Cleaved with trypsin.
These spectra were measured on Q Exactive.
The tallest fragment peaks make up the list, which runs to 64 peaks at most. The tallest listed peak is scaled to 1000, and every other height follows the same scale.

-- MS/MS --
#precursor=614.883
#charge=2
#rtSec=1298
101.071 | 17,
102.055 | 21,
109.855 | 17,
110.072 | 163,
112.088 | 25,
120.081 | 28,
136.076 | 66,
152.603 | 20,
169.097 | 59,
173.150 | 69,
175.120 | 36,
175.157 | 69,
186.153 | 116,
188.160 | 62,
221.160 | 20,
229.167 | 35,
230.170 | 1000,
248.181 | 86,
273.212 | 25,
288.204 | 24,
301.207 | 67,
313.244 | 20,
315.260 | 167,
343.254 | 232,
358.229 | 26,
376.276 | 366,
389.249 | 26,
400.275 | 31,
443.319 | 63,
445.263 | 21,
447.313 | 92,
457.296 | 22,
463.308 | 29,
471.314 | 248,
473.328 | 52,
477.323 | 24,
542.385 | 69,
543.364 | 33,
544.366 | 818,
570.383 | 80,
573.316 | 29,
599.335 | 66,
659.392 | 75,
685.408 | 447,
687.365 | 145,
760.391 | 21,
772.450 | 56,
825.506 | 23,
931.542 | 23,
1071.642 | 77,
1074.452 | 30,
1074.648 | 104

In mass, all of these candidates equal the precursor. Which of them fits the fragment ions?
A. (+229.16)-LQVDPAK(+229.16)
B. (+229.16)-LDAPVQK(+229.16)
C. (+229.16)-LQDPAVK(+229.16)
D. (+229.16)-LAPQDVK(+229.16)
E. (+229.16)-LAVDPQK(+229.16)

(+229.16)-LQVDPAK(+229.16), candidate A. Matched b and y ions by option: 8 for A, 2 for B, 3 for C, 2 for D and 2 for E.

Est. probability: 99%
Assignments: 101.07 immonium Q, 169.10 int PA, 230.17 tag ion, 315.26 a1, 343.25 b1, 376.28 y1, 443.32 a2, 447.31 y2, 471.31 b2, 542.39 a3, 544.37 y3, 570.38 b3, 659.39 y4, 685.41 b4
Apparently also in the isolation window: (+229.16)-GASQNIIPASTGAAK(+229.16) [z=3] - 358.23 b2, 445.26 b3, 573.32 b4, 687.37 b5, 931.54 y8